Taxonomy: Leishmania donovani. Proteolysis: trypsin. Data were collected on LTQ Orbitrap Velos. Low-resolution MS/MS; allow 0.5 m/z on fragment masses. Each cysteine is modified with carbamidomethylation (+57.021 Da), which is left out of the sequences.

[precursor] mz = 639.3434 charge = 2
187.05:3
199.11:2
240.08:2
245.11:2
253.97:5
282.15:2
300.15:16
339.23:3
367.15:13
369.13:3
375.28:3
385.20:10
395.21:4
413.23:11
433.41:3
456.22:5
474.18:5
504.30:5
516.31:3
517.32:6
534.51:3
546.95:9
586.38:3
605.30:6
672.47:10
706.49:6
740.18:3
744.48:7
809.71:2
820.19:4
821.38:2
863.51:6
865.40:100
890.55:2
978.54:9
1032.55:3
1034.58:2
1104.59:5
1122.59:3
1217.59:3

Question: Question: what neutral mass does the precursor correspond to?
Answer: Take the m/z, subtract 1.00728, multiply what remains by 2, and you get 1276.672 Da.

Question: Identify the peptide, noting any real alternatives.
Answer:
* EGIIPYTEVTR (very strong)

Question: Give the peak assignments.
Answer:
| m/z | ion |
|---|---|
| 187.05 | b2 |
| 282.15 | b3-H2O |
| 300.15 | b3 |
| 375.28 | y3 |
| 385.20 | a4 |
| 395.21 | b4-H2O |
| 413.23 | b4 |
| 433.41 | y7++ |
| 504.30 | y4 |
| 605.30 | y5 |
| 865.40 | y7 |
| 978.54 | y8 |

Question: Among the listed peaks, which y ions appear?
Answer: y3, y4, y5, y7 and y8.

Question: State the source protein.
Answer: Eukaryotic translation initiation factor 2 alpha subunit family protein (CGC20_27235, A0A504XWF1), residues 157 to 167; the same sequence is also encoded elsewhere (other genes: 5).